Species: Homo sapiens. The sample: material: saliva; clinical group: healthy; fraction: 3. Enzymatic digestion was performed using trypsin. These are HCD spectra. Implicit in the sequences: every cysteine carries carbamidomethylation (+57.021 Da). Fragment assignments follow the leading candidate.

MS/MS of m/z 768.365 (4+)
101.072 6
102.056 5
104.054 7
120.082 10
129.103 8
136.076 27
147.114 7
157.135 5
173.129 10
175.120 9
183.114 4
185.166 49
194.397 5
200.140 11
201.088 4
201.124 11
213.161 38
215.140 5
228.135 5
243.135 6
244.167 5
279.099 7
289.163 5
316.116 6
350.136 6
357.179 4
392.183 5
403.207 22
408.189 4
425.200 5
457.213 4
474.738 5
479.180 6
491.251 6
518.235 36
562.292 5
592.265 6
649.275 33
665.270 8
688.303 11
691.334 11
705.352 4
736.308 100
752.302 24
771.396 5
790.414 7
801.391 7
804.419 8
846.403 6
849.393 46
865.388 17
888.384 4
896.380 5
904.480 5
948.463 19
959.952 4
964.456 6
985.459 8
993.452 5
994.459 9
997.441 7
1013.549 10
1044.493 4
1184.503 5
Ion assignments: y6+ (736.308), int VL-CO (185.166), y7+ (849.393), int VL (213.161), y4+ (518.235), y5+ (649.275), Imm-Y (136.076), y3+ (403.207), y8+ (948.463), int LS (201.124), int LS-CO (173.129), y1+ (175.120), int YD (279.099), Imm-M (104.054), int DAE (316.116), int YDAE (479.180), Imm-Q (101.072), int YDA (350.136), int EL (243.135), Imm-E (102.056), y2+ (289.163), y8++ (474.738), y7++ (425.200), b2+ (215.140), int LYD (392.183), int LS-H2O (183.114), int AE (201.088)
Candidate: TLYDAELSQM(ox)QSHISDTSVVLSMDNNR
ID confidence: fairly high
Other candidates: (ac)-HLNEEELGQLQTQASDTSVVLSMDNNR [very low]
Modifications: oxidation on M10; Theoretical neutral mass: 3069.4019 Da; Matched intensity: 65%; Bonds covered: 9 of 26; Precursor neutral mass: 3069.431 Da